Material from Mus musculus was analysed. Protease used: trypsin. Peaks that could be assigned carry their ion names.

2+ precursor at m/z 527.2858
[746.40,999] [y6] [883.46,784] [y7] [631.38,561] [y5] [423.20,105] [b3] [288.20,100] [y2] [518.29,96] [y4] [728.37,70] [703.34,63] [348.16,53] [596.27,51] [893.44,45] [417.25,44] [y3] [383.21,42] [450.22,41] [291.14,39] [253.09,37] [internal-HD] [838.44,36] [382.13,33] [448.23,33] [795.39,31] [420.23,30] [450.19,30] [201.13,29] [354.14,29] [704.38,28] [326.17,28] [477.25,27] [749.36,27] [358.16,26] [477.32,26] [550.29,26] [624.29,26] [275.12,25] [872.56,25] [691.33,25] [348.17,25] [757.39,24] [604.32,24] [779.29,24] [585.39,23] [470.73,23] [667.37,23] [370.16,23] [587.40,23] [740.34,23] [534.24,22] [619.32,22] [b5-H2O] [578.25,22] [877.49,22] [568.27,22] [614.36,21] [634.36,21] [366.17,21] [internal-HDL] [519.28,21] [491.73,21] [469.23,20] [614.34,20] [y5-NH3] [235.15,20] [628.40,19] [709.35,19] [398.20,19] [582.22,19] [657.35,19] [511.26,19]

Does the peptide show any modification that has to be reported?
Yep: carbamidomethylation on the N-terminus.

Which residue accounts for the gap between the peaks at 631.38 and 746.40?
Taking the difference yields 115.02, in agreement with aspartate (D), residue mass 115.03.

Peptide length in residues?
Length: 8 residues.

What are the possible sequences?
(+57.02)-IHDLTELR, 0.90

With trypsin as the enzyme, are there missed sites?
It has none.

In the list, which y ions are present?
y2, y3, y4, y5, y6 and y7.

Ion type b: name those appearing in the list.
b3.

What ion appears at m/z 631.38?
Assignment for m/z 631.38: y5, i.e. the last 5 residues (LTELR), charge 1+.